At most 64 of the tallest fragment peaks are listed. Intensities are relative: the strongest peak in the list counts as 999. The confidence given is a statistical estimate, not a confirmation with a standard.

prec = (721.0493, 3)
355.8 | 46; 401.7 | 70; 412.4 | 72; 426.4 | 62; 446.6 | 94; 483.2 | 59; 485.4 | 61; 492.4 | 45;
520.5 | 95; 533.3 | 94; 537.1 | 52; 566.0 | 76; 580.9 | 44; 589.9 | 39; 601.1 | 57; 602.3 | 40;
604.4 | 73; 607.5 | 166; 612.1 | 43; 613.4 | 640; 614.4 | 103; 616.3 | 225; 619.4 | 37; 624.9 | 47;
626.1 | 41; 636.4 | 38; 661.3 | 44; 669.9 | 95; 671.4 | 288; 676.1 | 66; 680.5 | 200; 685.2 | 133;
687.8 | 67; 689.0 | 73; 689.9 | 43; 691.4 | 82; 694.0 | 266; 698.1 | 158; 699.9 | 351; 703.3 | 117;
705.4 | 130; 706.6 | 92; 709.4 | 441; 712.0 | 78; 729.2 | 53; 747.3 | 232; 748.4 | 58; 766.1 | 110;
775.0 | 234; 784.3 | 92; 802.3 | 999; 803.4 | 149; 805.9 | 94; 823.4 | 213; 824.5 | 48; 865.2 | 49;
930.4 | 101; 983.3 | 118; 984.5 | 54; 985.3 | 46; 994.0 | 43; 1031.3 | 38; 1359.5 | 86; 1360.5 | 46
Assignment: [TMT6plex]-LAAQPLC[Carbamidomethyl]M[Oxidation]TQPTASGTLR
Reliability: very high
Chemical formula: C88[13C]4H158N25[15N]O29S2 | Calculated monoisotopic mass: 2160.1234 Da | Precursor mass error: +1.2 ppm | Explained intensity: 56% | Bond coverage: 10 of 17 | Source protein: Rhotekin (RTKN, Q9BST9) | Residues: 300-317 | Protein's organism: Homo sapiens | Measured neutral mass: 2160.126 Da
Labelled peaks: 533.3 (y5), 604.4 (y6), 705.4 (y7), 802.3 (y8), 401.7 (y8^2+), 930.4 (y9), 589.9 (y11^2+), 669.9 (y12^2+), 775.0 (y14^2+), 485.4 (b3), 613.4 (b4), 823.4 (b6), 983.3 (b7), 616.3 (b9^2+), 1359.5 (b10), 680.5 (b10^2+), 994.0 (b17^2+), 784.3 (y8-H2O), 607.5 (b9-H2O^2+), 671.4 (b10-H2O^2+), 805.9 (b13-H2O^2+), 614.4 (b4 isotope), 803.4 (y8 isotope), 824.5 (b6 isotope), 984.5 (b7 isotope), 1360.5 (b10 isotope)

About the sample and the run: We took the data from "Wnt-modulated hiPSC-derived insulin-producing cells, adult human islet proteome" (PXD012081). Sampled organism(s): Homo sapiens. Sample conditions: run type: fraction series; material: hiPSC-derived pancreatic endocrine cells and adult pancreatic islets (mixed in TMT pool); extract: basic pH reversed-phase peptide fraction. Peptides were generated by digestion with trypsin. Instrument and fragmentation method: Orbitrap Fusion, CID. Fragment tolerance: 0.5 m/z.